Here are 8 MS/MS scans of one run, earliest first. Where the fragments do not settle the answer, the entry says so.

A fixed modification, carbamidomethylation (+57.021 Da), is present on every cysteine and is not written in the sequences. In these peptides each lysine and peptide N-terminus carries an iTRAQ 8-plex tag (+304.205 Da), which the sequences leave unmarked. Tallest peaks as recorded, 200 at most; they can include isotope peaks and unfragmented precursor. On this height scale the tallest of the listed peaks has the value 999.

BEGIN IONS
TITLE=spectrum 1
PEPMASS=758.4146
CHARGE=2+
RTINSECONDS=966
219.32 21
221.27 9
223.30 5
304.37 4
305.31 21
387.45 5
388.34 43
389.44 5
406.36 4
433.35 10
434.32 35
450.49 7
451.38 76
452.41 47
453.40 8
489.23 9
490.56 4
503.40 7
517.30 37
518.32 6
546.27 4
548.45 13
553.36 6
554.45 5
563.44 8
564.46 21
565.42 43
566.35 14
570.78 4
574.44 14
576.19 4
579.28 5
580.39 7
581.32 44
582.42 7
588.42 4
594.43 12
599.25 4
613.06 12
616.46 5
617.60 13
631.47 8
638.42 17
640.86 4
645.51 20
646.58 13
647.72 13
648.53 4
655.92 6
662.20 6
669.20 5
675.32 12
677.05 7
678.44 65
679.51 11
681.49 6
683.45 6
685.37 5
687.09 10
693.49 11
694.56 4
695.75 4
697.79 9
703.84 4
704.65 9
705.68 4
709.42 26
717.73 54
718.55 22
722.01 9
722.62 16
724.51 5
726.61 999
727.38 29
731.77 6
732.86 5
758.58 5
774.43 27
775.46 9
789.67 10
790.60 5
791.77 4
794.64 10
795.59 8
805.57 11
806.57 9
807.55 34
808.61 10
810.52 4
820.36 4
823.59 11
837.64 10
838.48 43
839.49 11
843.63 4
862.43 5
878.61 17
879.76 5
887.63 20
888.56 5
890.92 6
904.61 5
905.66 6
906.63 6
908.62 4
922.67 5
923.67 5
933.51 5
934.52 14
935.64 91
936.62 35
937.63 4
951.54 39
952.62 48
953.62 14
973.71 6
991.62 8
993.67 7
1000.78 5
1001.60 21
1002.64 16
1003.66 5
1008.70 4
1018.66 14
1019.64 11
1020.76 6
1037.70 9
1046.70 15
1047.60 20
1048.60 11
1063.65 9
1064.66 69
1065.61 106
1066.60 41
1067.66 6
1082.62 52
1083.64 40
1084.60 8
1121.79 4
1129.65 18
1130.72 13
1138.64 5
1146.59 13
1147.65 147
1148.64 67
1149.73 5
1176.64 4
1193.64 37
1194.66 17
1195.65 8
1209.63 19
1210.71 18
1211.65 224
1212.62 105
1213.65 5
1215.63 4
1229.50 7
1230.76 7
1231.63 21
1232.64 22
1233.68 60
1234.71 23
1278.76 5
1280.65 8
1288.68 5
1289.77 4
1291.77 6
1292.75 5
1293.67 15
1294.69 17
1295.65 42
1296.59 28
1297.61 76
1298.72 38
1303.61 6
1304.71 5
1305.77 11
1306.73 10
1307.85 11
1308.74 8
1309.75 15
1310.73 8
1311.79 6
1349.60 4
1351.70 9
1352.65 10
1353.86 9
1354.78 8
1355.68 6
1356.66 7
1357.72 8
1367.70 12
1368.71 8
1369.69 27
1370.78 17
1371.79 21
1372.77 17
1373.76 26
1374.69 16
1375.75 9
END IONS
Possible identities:
1. M(+15.99)EGAEINK - highly likely
Peaks accounted for: y1-NH3 = 434.32 | y1 = 451.38 | y2 = 565.42 | y2 13C = 566.35 | b2 = 581.32 | b2 13C = 582.42 | y3 = 678.44 | y3 13C = 679.51 | b4 = 709.42 | y4 = 807.55 | y4 13C = 808.61 | b5 = 838.48 | b5 13C = 839.49 | y6 = 935.64 | y6 13C = 936.62 | b6 = 951.54 | y7 = 1064.66 | b7 = 1065.61 | b7 13C = 1066.60

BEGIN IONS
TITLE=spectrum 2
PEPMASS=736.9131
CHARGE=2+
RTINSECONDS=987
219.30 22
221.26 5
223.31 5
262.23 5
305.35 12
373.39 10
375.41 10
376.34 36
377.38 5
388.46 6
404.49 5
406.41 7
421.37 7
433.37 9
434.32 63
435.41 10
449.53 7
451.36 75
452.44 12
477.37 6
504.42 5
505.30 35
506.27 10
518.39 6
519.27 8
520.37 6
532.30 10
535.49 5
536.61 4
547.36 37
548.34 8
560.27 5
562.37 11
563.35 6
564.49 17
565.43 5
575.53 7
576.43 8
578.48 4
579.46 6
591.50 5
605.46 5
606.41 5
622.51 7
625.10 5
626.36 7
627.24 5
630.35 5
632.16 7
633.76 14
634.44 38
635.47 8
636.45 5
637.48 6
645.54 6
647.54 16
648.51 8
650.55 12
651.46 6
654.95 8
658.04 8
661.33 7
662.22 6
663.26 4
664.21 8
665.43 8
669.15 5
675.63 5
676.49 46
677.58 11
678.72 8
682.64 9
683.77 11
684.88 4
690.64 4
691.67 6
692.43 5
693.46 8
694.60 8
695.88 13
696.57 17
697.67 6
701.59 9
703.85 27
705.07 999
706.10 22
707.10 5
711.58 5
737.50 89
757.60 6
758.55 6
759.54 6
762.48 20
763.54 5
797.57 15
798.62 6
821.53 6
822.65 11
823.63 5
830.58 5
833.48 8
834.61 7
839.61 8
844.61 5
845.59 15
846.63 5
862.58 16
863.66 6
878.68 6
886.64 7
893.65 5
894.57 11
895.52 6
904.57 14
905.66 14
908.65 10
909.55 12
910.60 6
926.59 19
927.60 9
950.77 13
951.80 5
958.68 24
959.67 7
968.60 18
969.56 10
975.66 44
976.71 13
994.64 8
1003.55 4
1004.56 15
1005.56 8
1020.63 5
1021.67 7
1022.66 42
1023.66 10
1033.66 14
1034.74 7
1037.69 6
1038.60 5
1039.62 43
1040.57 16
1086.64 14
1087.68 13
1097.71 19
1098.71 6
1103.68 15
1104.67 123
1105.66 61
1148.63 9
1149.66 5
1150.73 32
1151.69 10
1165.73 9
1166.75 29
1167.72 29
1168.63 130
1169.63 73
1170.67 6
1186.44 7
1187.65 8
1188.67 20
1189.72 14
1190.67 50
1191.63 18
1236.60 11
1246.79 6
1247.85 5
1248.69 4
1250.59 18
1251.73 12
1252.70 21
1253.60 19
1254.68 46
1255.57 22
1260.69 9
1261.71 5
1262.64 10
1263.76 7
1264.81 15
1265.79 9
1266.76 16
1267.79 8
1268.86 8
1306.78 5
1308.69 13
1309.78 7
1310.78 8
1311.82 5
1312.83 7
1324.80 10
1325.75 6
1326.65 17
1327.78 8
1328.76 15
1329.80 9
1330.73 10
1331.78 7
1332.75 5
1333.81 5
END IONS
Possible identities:
1. AEEQM(+15.99)LK - more likely than not
2. EIEM(+15.99)AQK - less likely
More than one sequence is compatible with the scan.
Peaks accounted for under the best match: b1 = 376.34 | b1 13C = 377.38 | y1-NH3 = 434.32 | y1-NH3 13C = 435.41 | y1 = 451.36 | y1 13C = 452.44 | b2 = 505.30 | b2 13C = 506.27 | y2-NH3 = 547.36 | y2-NH3 13C = 548.34 | b3 = 634.44 | b3 13C = 635.47 | b4 = 762.48 | b4 13C = 763.54 | b6 = 1022.66 | b6 13C = 1023.66

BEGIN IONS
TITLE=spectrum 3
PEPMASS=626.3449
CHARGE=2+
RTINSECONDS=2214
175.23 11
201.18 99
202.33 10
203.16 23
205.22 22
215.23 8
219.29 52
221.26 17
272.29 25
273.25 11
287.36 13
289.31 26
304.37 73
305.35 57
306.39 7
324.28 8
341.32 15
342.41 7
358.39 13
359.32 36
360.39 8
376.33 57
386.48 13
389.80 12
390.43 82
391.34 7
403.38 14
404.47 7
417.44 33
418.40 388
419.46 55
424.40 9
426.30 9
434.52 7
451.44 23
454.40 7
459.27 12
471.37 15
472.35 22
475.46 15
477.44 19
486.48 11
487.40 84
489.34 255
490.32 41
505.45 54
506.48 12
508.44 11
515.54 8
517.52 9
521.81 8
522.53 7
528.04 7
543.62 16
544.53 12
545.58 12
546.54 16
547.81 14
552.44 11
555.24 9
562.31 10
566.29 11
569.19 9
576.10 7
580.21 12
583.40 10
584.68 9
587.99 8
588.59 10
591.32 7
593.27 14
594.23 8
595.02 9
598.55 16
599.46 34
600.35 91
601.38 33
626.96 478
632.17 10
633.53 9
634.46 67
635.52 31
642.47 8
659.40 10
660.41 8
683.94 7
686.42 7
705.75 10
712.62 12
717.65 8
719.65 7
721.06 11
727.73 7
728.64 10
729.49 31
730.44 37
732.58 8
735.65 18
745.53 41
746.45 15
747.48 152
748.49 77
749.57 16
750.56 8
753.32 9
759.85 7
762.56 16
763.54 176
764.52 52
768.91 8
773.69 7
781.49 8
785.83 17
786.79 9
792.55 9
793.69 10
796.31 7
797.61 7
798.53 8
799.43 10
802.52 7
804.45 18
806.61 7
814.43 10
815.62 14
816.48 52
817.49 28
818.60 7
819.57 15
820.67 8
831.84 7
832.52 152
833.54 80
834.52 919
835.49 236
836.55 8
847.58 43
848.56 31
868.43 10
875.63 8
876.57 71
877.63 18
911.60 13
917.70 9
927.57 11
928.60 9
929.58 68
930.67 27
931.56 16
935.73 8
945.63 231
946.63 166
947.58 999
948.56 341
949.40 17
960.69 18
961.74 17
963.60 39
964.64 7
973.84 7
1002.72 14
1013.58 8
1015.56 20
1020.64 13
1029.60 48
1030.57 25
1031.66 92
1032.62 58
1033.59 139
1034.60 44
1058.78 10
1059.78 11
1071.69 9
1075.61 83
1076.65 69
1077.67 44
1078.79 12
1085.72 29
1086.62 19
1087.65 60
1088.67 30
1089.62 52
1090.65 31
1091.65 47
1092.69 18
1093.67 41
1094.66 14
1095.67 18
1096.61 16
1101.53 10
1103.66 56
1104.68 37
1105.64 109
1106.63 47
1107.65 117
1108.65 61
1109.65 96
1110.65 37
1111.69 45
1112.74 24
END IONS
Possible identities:
1. LSEELSGGR - highly likely
Peaks accounted for: y3-NH3 = 272.29 | y3 = 289.31 | y4-NH3 = 359.32 | y4-NH3 13C = 360.39 | y4 = 376.33 | a1 = 390.43 | b1 = 418.40 | b1 13C = 419.46 | y5-NH3 = 472.35 | b2-H2O = 487.40 | y5 = 489.34 | y5 13C = 490.32 | b2 = 505.45 | b2 13C = 506.48 | y6-H2O = 600.35 | b3 = 634.46 | b3 13C = 635.52 | y7-H2O = 729.49 | y7-NH3 = 730.44 | b4-H2O = 745.53 | b4-H2O 13C = 746.45 | y7 = 747.48 | y7 13C = 748.49 | b4 = 763.54 | b4 13C = 764.52 | y8-H2O = 816.48 | y8 = 834.52 | y8 13C = 835.49 | b5 = 876.57 | b5 13C = 877.63 | b6-H2O = 945.63 | b6-H2O 13C = 946.63 | b6 = 963.60 | b6 13C = 964.64 | b8 = 1077.67 | b8 13C = 1078.79

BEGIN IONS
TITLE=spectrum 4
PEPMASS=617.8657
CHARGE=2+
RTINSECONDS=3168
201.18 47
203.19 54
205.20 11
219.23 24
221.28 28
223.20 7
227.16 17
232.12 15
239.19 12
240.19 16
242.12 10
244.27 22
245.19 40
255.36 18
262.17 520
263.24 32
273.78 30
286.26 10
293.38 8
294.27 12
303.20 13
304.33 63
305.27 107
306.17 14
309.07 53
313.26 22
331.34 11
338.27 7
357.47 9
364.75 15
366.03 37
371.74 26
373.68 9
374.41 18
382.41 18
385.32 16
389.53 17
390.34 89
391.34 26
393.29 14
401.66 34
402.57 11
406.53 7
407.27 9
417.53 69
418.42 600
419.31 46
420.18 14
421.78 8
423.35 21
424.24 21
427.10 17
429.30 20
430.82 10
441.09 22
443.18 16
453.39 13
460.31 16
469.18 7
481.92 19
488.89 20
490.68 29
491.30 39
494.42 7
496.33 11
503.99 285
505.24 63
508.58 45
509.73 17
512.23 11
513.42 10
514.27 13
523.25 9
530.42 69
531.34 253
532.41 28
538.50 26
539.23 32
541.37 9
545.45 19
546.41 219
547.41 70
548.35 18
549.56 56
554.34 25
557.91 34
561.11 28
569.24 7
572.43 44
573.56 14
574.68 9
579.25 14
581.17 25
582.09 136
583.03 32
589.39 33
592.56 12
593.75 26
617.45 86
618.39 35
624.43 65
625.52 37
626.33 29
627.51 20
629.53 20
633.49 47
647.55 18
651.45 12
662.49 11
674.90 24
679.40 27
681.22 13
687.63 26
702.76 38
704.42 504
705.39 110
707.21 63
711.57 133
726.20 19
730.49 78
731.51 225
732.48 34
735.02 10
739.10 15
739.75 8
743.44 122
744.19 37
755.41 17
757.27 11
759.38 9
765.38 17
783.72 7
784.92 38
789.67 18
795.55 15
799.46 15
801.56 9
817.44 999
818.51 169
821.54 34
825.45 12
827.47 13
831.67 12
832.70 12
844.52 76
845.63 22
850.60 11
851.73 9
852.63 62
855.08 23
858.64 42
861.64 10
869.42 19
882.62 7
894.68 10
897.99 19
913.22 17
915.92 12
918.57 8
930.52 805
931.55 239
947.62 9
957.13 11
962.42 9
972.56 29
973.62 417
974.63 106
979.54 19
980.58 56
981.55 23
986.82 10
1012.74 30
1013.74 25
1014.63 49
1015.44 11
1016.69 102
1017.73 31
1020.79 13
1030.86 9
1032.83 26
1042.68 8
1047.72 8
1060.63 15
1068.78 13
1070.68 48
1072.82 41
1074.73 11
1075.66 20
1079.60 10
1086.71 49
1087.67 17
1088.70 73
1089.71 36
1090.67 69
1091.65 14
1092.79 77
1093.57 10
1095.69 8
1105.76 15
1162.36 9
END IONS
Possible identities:
1. LIAELESR - more likely than not
Peaks accounted for: y2-NH3 = 245.19 | y2 = 262.17 | a1 = 390.34 | b1 = 418.42 | b1 13C = 419.31 | b2 = 531.34 | b2 13C = 532.41 | y6 = 704.42 | y6 13C = 705.39 | b4 = 731.51 | b4 13C = 732.48 | y7 = 817.44 | y7 13C = 818.51 | b5 = 844.52 | b5 13C = 845.63 | b6 = 973.62 | b6 13C = 974.63

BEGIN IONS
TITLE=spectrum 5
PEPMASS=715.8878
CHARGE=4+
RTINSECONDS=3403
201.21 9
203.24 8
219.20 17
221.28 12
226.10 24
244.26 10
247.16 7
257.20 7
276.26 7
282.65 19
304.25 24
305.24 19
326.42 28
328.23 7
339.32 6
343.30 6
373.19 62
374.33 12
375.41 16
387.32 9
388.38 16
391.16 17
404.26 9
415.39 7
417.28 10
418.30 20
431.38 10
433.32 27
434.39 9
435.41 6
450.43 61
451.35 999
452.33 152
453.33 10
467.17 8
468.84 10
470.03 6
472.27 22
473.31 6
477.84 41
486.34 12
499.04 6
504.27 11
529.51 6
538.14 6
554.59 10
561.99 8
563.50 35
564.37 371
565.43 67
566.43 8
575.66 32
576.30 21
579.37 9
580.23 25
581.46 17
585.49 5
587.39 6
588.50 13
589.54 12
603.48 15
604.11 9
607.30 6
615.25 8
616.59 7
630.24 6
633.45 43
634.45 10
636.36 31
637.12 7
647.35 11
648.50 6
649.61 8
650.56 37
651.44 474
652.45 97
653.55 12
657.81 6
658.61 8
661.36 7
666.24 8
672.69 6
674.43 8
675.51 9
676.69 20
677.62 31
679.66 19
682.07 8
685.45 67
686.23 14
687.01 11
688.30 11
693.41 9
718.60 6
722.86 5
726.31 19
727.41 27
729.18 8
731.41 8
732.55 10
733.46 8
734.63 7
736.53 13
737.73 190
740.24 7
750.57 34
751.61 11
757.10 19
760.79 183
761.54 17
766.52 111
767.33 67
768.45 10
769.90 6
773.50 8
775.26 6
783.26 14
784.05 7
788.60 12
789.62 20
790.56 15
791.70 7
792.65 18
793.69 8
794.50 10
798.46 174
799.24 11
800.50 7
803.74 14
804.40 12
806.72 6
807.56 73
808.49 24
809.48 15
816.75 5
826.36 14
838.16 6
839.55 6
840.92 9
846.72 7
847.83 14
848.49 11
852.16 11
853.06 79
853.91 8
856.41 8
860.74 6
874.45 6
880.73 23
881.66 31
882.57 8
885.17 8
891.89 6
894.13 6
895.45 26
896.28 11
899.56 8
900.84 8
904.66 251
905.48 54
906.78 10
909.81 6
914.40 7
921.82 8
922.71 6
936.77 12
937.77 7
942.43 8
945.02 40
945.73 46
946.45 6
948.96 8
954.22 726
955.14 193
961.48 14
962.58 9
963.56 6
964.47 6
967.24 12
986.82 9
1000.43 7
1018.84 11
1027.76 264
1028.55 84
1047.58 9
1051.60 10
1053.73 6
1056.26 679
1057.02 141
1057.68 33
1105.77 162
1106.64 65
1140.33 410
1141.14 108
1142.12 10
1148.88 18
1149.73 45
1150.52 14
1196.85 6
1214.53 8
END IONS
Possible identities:
1. LGLSDM(+15.99)NVYDHELVFGVSLK - almost certain
Peaks accounted for: y3²⁺ = 326.42 | y1-H2O = 433.32 | y1-H2O 13C = 434.39 | y1 = 451.35 | y1 13C = 452.33 | y6²⁺ = 477.84 | y2 = 564.37 | y2 13C = 565.43 | y3-H2O = 633.45 | y3-H2O 13C = 634.45 | y3 = 651.44 | y3 13C = 652.45 | y4 = 750.57 | y4 13C = 751.61 | y5 = 807.56 | y5 13C = 808.49 | b13-H2O²⁺ = 895.45 | b13²⁺ = 904.66 | b14-H2O²⁺ = 945.02 | b14²⁺ = 954.22 | b15²⁺ = 1027.76 | b16²⁺ = 1056.26 | b17²⁺ = 1105.77 | b18-H2O²⁺ = 1140.33

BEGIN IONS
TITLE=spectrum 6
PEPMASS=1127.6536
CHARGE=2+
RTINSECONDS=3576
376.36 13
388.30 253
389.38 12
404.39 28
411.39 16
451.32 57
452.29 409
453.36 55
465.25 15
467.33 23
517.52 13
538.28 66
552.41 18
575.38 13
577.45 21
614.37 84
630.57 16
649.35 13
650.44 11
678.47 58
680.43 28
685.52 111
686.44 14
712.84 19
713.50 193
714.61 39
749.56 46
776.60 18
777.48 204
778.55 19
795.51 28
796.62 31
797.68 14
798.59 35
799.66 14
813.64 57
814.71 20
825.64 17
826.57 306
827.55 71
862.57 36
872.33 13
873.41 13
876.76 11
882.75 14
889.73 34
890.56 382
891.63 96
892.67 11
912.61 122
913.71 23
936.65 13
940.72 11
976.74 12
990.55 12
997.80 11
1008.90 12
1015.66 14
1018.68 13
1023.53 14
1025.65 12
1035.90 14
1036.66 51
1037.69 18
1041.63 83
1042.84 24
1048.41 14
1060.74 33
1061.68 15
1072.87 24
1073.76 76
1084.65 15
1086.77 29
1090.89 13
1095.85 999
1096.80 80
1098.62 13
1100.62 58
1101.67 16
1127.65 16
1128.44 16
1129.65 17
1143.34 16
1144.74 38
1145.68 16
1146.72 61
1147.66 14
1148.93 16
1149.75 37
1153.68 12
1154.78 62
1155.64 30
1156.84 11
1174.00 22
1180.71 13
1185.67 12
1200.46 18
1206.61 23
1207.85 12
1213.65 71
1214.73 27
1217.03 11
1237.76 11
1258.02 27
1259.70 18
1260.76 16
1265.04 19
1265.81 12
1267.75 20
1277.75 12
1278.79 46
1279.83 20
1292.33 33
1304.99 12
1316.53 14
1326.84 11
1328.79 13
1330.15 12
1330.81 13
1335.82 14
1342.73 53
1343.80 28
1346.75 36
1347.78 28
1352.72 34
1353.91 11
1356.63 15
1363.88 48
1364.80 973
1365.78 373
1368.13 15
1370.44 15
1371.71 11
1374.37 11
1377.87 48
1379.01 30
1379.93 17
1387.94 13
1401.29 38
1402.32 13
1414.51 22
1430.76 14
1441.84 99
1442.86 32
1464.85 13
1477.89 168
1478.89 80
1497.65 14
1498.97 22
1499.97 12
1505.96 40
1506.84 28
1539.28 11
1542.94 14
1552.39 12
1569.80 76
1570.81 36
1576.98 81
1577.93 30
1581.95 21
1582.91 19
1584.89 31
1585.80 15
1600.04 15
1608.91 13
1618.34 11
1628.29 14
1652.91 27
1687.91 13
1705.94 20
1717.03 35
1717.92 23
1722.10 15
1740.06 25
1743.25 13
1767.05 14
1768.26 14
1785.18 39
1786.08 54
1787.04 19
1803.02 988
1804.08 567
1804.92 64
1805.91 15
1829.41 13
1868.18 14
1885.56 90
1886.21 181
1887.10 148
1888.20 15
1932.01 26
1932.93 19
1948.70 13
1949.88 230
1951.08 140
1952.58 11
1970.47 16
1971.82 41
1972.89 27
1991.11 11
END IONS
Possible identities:
1. M(+15.99)PEVIPILEVQFSK - almost certain
Peaks accounted for: y1 = 451.32 | b1 = 452.29 | b1 13C = 453.36 | y2 = 538.28 | b3 = 678.47 | y3 = 685.52 | y3 13C = 686.44 | b4 = 777.48 | b4 13C = 778.55 | y4-H2O = 795.51 | y4 = 813.64 | y4 13C = 814.71 | a5 = 862.57 | b5 = 890.56 | b5 13C = 891.63 | y5 = 912.61 | y5 13C = 913.71 | y6 = 1041.63 | b7 = 1100.62 | b7 13C = 1101.67 | y7 = 1154.78 | y7 13C = 1155.64 | b8 = 1213.65 | b8 13C = 1214.73 | y8 = 1267.75 | b9 = 1342.73 | b9 13C = 1343.80 | y9-H2O = 1346.75 | y9 = 1364.80 | y9 13C = 1365.78 | b10 = 1441.84 | b10 13C = 1442.86 | y10 = 1477.89 | y10 13C = 1478.89 | b11 = 1569.80 | b11 13C = 1570.81 | y11 = 1576.98 | y11 13C = 1577.93 | b12 = 1717.03 | b12 13C = 1717.92 | y13-H2O = 1785.18 | y13 = 1803.02

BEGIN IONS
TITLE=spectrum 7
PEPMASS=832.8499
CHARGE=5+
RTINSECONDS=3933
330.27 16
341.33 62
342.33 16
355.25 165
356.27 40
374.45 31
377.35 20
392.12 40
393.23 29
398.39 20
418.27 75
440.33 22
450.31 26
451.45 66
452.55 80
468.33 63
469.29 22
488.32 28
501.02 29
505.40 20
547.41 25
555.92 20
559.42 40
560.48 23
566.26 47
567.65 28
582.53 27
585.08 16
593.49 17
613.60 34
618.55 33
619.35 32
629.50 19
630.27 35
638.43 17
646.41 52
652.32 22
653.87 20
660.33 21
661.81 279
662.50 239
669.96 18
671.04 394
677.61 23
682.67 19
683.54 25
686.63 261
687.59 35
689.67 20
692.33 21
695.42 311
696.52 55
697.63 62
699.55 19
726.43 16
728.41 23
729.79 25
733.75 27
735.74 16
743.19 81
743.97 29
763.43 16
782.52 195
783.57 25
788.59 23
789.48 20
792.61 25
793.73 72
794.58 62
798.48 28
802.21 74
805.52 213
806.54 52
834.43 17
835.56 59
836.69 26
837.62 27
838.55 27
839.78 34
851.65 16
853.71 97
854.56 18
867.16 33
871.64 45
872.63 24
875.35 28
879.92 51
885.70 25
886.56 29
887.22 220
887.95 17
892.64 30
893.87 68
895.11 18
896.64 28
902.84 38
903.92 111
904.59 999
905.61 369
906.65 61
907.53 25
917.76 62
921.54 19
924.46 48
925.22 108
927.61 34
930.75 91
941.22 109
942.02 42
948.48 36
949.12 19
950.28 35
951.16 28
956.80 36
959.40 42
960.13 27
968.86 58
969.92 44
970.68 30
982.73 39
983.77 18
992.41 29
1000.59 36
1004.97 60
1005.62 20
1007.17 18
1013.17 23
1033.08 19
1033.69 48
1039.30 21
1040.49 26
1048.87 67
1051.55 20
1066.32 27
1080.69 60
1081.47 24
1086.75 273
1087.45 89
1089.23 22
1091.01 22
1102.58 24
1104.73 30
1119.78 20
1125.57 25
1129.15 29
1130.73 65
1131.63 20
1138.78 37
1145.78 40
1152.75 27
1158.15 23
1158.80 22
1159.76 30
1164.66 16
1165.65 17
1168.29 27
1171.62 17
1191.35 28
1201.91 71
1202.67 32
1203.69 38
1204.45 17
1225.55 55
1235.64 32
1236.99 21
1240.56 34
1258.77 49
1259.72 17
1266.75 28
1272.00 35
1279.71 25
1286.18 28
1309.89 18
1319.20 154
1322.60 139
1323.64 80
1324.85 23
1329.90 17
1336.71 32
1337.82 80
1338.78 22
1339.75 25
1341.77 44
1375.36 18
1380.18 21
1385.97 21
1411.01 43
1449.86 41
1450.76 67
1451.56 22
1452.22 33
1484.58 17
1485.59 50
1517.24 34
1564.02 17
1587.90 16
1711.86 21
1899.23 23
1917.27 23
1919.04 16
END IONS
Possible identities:
1. SLNADVPEQLITPLVSLGHISM(+15.99)LAPDQFASPM(+15.99)K - almost certain
Peaks accounted for: y1 = 451.45 | b2 = 505.40 | a4 = 662.50 | y9²⁺ = 671.04 | b10²⁺ = 686.63 | y3 = 695.42 | y3 13C = 696.52 | b11²⁺ = 743.19 | y4 = 782.52 | y4 13C = 783.57 | b5 = 805.52 | b5 13C = 806.54 | y5-H2O = 835.56 | y5-H2O 13C = 836.69 | y5 or y21-NH3³⁺ = 853.71 | b6-H2O = 886.56 | y22-H2O³⁺ or y22-NH3³⁺ = 887.22 | b6 = 904.59 | b6 13C = 905.61 | y23³⁺ = 930.75 | y6 = 1000.59 | b8 = 1130.73 | b8 13C = 1131.63 | b9 = 1258.77 | b9 13C = 1259.72 | b22²⁺ = 1319.20

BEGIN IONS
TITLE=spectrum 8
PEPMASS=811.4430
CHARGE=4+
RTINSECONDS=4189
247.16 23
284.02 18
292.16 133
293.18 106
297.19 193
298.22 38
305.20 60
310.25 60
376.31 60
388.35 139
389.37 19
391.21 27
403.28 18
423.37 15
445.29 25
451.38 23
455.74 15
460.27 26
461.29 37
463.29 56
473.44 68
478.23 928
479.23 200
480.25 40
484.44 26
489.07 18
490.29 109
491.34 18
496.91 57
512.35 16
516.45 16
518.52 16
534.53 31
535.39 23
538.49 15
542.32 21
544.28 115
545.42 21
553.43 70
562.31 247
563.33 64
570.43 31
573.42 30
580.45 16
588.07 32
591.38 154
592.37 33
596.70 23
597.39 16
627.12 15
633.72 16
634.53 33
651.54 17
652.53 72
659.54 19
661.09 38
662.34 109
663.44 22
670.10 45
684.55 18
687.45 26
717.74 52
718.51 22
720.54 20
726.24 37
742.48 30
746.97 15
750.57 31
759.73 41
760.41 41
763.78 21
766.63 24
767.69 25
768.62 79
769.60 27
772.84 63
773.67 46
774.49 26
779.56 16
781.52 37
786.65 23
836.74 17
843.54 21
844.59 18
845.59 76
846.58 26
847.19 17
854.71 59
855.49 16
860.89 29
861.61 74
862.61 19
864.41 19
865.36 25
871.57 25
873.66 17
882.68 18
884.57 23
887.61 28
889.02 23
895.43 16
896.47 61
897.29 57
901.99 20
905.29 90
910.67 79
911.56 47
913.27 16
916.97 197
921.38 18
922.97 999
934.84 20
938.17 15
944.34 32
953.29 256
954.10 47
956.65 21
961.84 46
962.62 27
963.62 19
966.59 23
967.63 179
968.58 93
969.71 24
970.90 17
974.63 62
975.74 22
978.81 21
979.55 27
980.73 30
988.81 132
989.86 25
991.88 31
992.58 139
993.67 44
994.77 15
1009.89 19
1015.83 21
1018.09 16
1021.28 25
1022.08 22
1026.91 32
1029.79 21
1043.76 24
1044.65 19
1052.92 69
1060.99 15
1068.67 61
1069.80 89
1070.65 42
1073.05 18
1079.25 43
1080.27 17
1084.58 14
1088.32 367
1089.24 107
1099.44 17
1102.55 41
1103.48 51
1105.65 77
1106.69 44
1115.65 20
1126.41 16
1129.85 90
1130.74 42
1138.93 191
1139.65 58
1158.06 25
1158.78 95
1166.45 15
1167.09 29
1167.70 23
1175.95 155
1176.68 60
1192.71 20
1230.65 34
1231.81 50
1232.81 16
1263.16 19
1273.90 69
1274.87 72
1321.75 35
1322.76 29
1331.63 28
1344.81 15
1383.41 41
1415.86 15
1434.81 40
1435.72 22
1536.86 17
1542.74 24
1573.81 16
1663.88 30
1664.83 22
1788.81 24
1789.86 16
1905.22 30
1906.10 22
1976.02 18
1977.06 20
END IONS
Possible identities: no reliable match

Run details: Sample from Rattus rattus. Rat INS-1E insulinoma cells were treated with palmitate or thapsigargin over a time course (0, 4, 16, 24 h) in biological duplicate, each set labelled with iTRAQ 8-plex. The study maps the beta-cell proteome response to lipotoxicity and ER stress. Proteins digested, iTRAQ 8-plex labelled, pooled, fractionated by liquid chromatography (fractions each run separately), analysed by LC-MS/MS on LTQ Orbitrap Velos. Sample details: material: INS-1E insulinoma cells; strain: INS-1E. The protease here was trypsin. Instrument: LTQ Orbitrap Velos; fragmentation: CID. Fragment tolerance: 0.5 m/z.